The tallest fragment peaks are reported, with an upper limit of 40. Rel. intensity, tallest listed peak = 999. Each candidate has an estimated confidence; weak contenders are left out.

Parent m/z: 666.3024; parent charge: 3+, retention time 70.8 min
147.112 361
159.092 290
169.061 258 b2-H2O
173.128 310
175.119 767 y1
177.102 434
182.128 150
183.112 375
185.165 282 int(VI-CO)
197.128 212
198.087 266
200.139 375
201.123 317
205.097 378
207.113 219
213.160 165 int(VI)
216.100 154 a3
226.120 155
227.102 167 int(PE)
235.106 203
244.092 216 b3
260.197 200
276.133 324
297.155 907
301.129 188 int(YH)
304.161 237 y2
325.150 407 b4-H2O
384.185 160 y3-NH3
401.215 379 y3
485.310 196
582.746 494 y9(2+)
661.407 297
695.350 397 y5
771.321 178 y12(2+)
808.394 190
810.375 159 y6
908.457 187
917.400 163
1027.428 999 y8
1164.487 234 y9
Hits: {"EGGVIVDYHGC[Carbamidomethyl]DFFPER": "99%"}
Modifications: carbamidomethylation on C11
Chemical formula: C89H125N23O28S
Calculated mass: 1995.8785 Da
Error: +3.4 ppm
Matched intensity: 47%
Bonds covered: 9 of 16
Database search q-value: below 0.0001
From protein: Adenylate kinase isoenzyme 6 (AK6, Q9Y3D8)
Protein positions: 71-87
Measured neutral mass: 1995.885 Da
Residues whose order the peaks leave open: E1-G3, V4-I5, V6-Y8, G10-C11

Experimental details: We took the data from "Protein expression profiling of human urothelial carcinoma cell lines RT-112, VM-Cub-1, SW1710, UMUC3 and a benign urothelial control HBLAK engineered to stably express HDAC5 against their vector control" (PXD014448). Origin (species): Homo sapiens. The sample: strain: UM-UC-3; material: cultured cells; genotype: HDAC5 overexpression (lentiviral); health: urothelial carcinoma; medium: DMEM GlutaMAX with 10% fetal calf serum. The sample was digested using trypsin. Tandem mass spectra were obtained on Q Exactive by means of HCD fragmentation.